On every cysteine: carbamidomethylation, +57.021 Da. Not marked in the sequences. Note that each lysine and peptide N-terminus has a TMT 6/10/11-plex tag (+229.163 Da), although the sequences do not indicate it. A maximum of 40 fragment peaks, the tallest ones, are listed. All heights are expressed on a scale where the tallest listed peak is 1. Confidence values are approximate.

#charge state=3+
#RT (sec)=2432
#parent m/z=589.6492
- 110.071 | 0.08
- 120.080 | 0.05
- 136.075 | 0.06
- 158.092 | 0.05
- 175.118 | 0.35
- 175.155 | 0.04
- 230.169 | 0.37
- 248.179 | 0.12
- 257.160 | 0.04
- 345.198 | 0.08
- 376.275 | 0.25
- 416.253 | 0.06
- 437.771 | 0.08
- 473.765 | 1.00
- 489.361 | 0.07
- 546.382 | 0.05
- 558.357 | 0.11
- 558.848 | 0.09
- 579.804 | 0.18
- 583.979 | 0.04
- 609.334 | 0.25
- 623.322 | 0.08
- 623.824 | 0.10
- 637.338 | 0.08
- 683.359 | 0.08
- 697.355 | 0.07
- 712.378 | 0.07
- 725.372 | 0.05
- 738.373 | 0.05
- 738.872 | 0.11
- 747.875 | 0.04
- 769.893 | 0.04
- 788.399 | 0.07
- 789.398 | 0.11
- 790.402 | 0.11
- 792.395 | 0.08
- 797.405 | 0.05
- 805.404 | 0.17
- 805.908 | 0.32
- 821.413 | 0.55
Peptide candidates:
#1 DKEDPDSFTVR (confidence 0.98)
Molecular formula: C71[13C]8H125N17[15N]2O26 | Theoretical neutral mass: 1765.9252 Da | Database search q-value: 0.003 | Precursor neutral mass: 1765.926 Da | Residues the ladder does not order: K2-E3, P5-D6, F8-V10
Peak annotations: 120.080 = Imm-F; 158.092 = y1-NH3; 175.118 = y1; 230.169 = whole tag; 257.160 = y2-NH3; 345.198 = b1; 416.253 = b3 2+; 473.765 = b4 2+; 579.804 = b6 2+; 609.334 = y5; 623.322 = b7 2+; 623.824 = b7 2+ isotope; 738.373 = b9-H2O 2+; 788.399 = b10-NH3 2+; 821.413 = y7

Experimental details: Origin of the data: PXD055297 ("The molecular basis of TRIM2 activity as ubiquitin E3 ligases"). Organisms in this study: Homo sapiens and Mus musculus. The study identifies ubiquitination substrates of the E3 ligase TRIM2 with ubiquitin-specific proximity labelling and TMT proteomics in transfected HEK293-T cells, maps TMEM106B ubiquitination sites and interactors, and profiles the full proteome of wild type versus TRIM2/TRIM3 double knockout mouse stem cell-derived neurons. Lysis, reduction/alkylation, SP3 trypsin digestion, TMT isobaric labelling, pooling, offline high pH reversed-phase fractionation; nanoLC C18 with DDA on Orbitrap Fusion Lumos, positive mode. The sample: method: TMT isobaric labelling, high pH reversed-phase fractionation, nanoLC-MS/MS DDA; fraction: fraction 7. Digestion was done with trypsin. These are HCD spectra.